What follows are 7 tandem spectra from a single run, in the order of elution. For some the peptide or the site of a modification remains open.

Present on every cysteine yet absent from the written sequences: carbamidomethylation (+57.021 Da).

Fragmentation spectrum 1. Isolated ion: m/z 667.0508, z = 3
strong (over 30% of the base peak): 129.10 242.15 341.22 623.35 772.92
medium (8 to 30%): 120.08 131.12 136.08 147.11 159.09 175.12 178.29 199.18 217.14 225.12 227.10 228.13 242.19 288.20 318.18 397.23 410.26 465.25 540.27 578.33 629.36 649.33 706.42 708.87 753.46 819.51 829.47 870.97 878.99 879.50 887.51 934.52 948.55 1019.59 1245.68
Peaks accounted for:
* 120.08 = imm(F)
* 129.10 = y1-H2O+
* 147.11 = y1+
* 225.12 = b2-NH3+
* 227.10 = int PE
* 228.13 = int QV
* 242.15 = b2+
* 242.19 = int IK
* 318.18 = y3+
* 341.22 = b3+
* 410.26 = y7++
* 465.25 = y4+
* 540.27 = int PEAEI
* 578.33 = y5+
* 623.35 = y11++
* 706.42 = y6+
* 708.87 = y13++
* 753.46 = b7+
* 772.92 = y14++
* 819.51 = y7+
* 829.47 = y15++
* 878.99 = y16++
* 879.50 = y16++ isotope
* 934.52 = y17-NH3++
* 948.55 = y8+
* 1019.59 = y9+
* 1245.68 = y11+
Hits:
- IQVIKGNPEAEIKIFGNK picked at isotope +1 (99%)

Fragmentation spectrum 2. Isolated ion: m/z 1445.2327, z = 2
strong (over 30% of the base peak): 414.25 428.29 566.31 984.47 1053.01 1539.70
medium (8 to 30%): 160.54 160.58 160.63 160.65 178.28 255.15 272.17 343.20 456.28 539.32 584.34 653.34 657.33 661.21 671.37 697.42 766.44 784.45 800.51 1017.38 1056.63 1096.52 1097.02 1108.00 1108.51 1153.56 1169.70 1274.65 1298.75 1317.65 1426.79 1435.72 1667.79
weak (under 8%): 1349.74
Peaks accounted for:
* 255.15 = y2-NH3+
* 272.17 = y2+
* 414.25 = y4+
* 428.29 = a5+
* 456.28 = b5+
* 566.31 = int PGPWK
* 584.34 = b6+
* 653.34 = int PWKPSG
* 657.33 = y7+
* 697.42 = b7+
* 766.44 = b8-H2O+
* 784.45 = b8+
* 984.47 = y10+
* 1053.01 = y21++
* 1096.52 = y22++
* 1097.02 = y22++ isotope
* 1435.72 = precursor-H2O++
* 1539.70 = y16+
* 1667.79 = y17+
Hits:
- LAASLQISPGPWKPSGGQEPTEAGDAAPR picked at isotope +1 (90%)

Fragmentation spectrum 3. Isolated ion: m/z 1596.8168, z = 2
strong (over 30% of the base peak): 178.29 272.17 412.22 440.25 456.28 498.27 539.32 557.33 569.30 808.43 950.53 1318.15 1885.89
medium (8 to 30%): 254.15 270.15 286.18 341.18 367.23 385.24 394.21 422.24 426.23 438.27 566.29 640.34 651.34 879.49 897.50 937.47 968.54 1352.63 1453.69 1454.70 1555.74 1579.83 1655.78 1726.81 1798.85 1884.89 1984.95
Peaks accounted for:
* 254.15 = b3-H2O+
* 270.15 = int ATP
* 272.17 = y2+
* 286.18 = int TIA
* 341.18 = int ATPA
* 367.23 = b4-H2O+
* 385.24 = b4+
* 412.22 = int PATAA
* 426.23 = int PAAVS
* 438.27 = b5-H2O+
* 456.28 = b5+
* 498.27 = y4+
* 539.32 = b6-H2O+
* 557.33 = b6+
* 569.30 = y5+
* 640.34 = y6+
* 808.43 = y8+
* 879.49 = b10-H2O+
* 897.50 = b10+
* 937.47 = y9+
* 950.53 = b11-H2O+
* 968.54 = b11+
* 1352.63 = y13+
* 1453.69 = y14+
* 1454.70 = y14+ isotope
* 1655.78 = y16+
* 1726.81 = y17+
* 1884.89 = y19+
* 1885.89 = y19+ isotope
Hits:
- AVTIATPATAAPAAVSAATTTSAQEEPAAAPEPR picked at isotope +2 (90%)

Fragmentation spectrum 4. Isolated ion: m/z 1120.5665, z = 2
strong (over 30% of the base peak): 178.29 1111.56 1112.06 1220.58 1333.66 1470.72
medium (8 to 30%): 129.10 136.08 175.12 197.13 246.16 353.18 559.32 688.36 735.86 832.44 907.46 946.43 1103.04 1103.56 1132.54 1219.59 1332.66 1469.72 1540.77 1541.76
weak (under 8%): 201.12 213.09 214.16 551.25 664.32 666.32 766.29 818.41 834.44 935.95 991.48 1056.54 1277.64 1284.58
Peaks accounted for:
* 175.12 = y1+
* 214.16 = a2+
* 246.16 = y2+
* 353.18 = b3-NH3+
* 559.32 = y5+
* 688.36 = y6+
* 818.41 = y15-H2O++
* 907.46 = b8+
* 946.43 = y8+
* 1111.56 = precursor-NH3++
* 1112.06 = precursor-NH3++ isotope
* 1132.54 = y10+
* 1219.59 = y11+
* 1220.58 = y11+ isotope
* 1332.66 = y12+
* 1333.66 = y12+ isotope
* 1469.72 = y13+
* 1470.72 = y13+ isotope
* 1540.77 = y14+
* 1541.76 = y14+ isotope
Hits:
- QLQESLAHLSSVEEELAEAR picked at isotope +1 (99%)

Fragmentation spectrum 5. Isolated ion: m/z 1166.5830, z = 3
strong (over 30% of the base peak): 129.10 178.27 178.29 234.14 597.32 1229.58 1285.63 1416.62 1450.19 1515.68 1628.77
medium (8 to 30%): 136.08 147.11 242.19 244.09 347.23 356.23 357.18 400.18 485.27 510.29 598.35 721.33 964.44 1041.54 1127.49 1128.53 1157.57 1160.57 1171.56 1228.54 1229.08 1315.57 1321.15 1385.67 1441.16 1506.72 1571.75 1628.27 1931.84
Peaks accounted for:
* 129.10 = y1-H2O+
* 136.08 = imm(Y)
* 147.11 = y1+
* 234.14 = y2+
* 242.19 = b2+
* 244.09 = int NE
* 347.23 = y3+
* 356.23 = b3+
* 357.18 = int NEI
* 400.18 = int GDLN
* 485.27 = b4+
* 510.29 = y4+
* 597.32 = y5+
* 598.35 = b5+
* 1041.54 = y18++
* 1160.57 = precursor-NH3+++
* 1171.56 = y20++
* 1229.08 = y21++
* 1229.58 = y21++ isotope
* 1285.63 = y22++
* 1321.15 = y23++
* 1385.67 = y24++
* 1450.19 = y25++
* 1506.72 = y26++
* 1628.27 = y28++
* 1628.77 = y28++ isotope
Hits:
- LKNEIEEALDMEFLQQQADRGDLNVSYLSK picked at isotope +1 (99%)

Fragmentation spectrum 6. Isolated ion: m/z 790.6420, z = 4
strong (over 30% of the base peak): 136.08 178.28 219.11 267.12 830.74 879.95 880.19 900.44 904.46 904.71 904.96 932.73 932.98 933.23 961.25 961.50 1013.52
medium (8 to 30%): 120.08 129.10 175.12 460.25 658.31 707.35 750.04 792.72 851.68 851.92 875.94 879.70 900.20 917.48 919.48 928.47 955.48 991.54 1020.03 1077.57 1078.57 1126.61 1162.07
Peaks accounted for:
* 129.10 = y1-H2O+
* 136.08 = imm(Y)
* 267.12 = a2+
* 460.25 = y8++
* 917.48 = y25+++
* 919.48 = y8+
* 955.48 = y26+++
* 1162.07 = y20++
Hits:
- YMNSGGLLTMSLERDLLDTEPMKELSSK picked at isotope +1 (60%)

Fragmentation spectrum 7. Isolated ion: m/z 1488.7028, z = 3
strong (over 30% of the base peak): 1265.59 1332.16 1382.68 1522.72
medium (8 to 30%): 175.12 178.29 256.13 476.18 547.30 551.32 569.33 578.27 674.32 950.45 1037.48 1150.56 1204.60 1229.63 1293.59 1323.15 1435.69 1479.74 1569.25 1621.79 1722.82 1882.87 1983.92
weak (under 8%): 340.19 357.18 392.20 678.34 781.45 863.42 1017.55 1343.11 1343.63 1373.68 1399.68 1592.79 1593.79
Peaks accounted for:
* 392.20 = y3+
* 578.27 = y4+
* 674.32 = b6+
* 1017.55 = y9+
* 1229.63 = y11+
* 1293.59 = y23++
* 1343.11 = y24++
* 1399.68 = y25++
* 1569.25 = y28++
* 1592.79 = y14+
* 1593.79 = y14+ isotope
Hits:
- VVSCLDWSSQYPELLVASYNNN(+0.98)EEAPHEPDGVALVWNMK picked at isotope +2 (30%)
- VVSCLDWSSQYPELLVASYN(+0.98)NNEEAPHEPDGVALVWNMK picked at isotope +2 (25%)
- VVSCLDWSSQYPELLVASYNN(+0.98)NEEAPHEPDGVALVWNMK picked at isotope +2 (25%)
- VVSCLDWSSQYPELLVASYNNNEEAPHEPDGVALVWNMK picked at isotope +3 (5%)
A deamidated peptide is hard to tell from a heavier isotope of the unmodified one.

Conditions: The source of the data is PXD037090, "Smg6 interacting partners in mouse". Sample source (organism): Mus musculus. The study asks how the NMD endonuclease SMG6 acts in male germ cells and whether it links to the chromatoid body and the piRNA pathway. Testis lysates from adult mice were immunoprecipitated with anti-SMG6, anti-SMG7 or rabbit IgG control, and the bound proteins were identified by mass spectrometry. Recorded for this sample: material: chromatoid body from testis; genotype: control (Smg6 floxed, Ngn3-Cre negative); extract: DDX4 immunoprecipitation (chromatoid body isolation). Proteins were subjected to digestion with trypsin. Fragmentation: HCD; instrument: LTQ Orbitrap Elite.